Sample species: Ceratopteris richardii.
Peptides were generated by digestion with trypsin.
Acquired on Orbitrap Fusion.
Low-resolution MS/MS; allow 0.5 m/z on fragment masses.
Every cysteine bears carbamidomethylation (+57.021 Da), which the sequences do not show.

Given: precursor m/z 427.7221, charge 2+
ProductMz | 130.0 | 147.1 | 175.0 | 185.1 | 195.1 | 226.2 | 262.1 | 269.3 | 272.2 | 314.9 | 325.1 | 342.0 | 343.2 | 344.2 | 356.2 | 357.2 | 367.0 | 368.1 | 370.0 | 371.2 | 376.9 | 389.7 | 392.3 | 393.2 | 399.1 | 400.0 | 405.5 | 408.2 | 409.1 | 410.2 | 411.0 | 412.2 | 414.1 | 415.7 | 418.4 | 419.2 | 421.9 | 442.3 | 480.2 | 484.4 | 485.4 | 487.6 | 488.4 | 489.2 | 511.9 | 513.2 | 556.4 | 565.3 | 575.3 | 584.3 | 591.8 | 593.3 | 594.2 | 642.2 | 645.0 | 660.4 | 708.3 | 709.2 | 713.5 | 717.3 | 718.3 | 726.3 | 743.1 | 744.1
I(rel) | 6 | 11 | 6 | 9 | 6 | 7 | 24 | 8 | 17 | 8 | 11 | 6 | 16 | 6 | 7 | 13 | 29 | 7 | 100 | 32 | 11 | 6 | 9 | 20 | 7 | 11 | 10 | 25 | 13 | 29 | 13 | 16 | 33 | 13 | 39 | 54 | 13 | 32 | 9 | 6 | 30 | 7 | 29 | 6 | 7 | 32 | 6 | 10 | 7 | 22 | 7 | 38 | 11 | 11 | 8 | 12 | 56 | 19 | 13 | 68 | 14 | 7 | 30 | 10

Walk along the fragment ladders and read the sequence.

The precursor at m/z 427.7221, charge 2+, has a neutral mass of 853.430 Da.

y ladder (C-terminus first), start = water + proton (19.018):
y1 147.1: +128.1 = K/Q
y2 262.1: +115.0 = D
y4 488.4: +226.3 = a gap, perhaps E + P, or L/I + L/I
y6 660.4: +172.0 = a gap, perhaps A + T, or D + G
y7 717.3: +56.9 = G
From the last y ion to the intact peptide (MH+): 137.1 = H

b series, reading in from the N-terminus, initial value a proton (1.007):
b2 195.1: +194.1 = a gap, perhaps G + H, or P + P
b4 367.0: +171.9 = a gap, perhaps A + T, or D + G
b5 480.2: +113.2 = L/I
b6 593.3: +113.1 = L/I
b7 708.3: +115.0 = D
Step from the final b ion to the whole peptide (MH+ - H2O): 128.1 = K/Q

Reading, N- to C-terminus: HG[gap 171.9]LLD(K/Q) (unresolved stretches are given as masses). L stands for leucine or isoleucine, which have the same mass.

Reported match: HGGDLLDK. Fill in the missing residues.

Gap 171.9 -> GD (172.048)
Peptide mass: 853.429 Da (calculated).

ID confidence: almost certain
Ion assignments:
147.1	y1 +K
262.1	y2 +D
488.4	y4 +LL
660.4	y6 +GD
717.3	y7 +G
195.1	b2 +HG
367.0	b4 +GD
480.2	b5 +L
593.3	b6 +L
708.3	b7 +D
130.0	y1-NH3
357.2	y3-H2O
575.3	b6-H2O
418.4	precursor-H2O²⁺
368.1	b4+i
594.2	b6+i
709.2	b7+i
718.3	y7+i